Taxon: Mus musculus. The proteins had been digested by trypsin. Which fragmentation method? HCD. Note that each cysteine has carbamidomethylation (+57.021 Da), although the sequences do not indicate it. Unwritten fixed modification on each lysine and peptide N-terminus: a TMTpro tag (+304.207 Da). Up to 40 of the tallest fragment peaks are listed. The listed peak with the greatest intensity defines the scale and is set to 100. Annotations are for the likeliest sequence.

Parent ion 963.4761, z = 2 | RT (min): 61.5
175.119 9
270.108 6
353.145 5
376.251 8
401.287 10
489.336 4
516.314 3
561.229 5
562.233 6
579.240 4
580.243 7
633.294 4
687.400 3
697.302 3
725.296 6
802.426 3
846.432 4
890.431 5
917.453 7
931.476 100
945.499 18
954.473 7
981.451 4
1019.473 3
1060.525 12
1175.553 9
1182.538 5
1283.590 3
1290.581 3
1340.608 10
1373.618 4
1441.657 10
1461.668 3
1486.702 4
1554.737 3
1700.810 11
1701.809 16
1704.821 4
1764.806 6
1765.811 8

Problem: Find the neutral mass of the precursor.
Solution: 1924.938 Da; that is (m/z − 1.00728) times 2.

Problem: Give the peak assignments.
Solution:
mz,ion
175.12,y1 +R
401.29,y3 +LL
516.31,y4 +D
846.43,y8
945.50,y9 +V
1060.53,y10 +D
1175.55,y11 +D
1290.58,y12 +D
376.25,b1 +A
489.34,b2 +L
981.45,b6
1373.62,y13-64
1486.70,y14-64
687.40,b4-64
802.43,b5-64
917.45,b6-64
1461.67,b12-64
931.48,precursor-64^2
954.47,precursor-18^2

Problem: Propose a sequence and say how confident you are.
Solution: ALM(ox)DDDVGSGEDLLR, secure, 99%

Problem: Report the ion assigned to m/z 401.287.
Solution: m/z 401.287 represents y3, namely the last 3 residues (LLR), charge 1+.

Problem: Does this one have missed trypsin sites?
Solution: No missed cleavages.